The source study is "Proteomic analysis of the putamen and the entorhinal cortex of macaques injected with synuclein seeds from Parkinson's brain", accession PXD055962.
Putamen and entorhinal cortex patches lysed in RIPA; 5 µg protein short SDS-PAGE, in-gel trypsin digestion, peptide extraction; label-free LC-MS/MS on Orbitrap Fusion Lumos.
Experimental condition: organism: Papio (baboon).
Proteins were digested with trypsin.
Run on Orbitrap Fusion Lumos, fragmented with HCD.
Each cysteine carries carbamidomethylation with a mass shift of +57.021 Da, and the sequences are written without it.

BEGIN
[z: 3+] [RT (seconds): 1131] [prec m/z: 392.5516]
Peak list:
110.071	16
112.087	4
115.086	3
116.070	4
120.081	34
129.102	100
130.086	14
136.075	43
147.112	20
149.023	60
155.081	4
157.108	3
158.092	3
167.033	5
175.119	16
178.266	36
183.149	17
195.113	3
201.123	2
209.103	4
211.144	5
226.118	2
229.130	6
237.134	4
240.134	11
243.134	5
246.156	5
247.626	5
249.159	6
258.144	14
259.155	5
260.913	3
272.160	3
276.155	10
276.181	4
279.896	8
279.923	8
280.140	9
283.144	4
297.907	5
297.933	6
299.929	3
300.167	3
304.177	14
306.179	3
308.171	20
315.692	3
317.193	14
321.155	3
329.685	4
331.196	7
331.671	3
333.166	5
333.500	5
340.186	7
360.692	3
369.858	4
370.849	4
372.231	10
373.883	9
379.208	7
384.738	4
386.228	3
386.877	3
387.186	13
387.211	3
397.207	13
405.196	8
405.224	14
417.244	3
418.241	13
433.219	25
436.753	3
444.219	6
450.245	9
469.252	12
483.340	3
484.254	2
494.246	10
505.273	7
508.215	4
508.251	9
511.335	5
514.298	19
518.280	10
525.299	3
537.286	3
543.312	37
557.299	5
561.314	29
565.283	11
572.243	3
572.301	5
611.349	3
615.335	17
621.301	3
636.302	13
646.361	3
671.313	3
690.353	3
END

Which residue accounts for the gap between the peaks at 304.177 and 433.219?
Observed difference: 129.042. Matching residue: glutamate (E). Residue mass: 129.043.

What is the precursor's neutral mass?
Mass (neutral) 1174.633 Da, computed as (m/z − 1.00728) × 3.

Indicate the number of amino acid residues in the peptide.
Residues: 9.

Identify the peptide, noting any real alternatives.
RFEKPIEEK
Chance of being right: 0.99

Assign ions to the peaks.
112.09: imm. R-17
120.08: imm. F
129.10: y1-18
130.09: y1-17
147.11: y1
258.14: y2-18
276.16: y2
276.18: a2
304.18: b2
308.17: y5^2
329.69: b5^2
340.19: int(PIE)
386.23: b6^2
386.88: p-17^3
387.19: y3-18
387.21: p-17^3 iso1
405.20: y3
405.22: a3
433.22: b3
518.28: y4
561.31: b4
615.34: y5
Probably co-isolated: HRAEAPPLER, charge 3, m/z 392.55; its peaks: y1 175.12, y3 417.24, b4 494.25, y4 514.30, b5 565.28, y5 611.35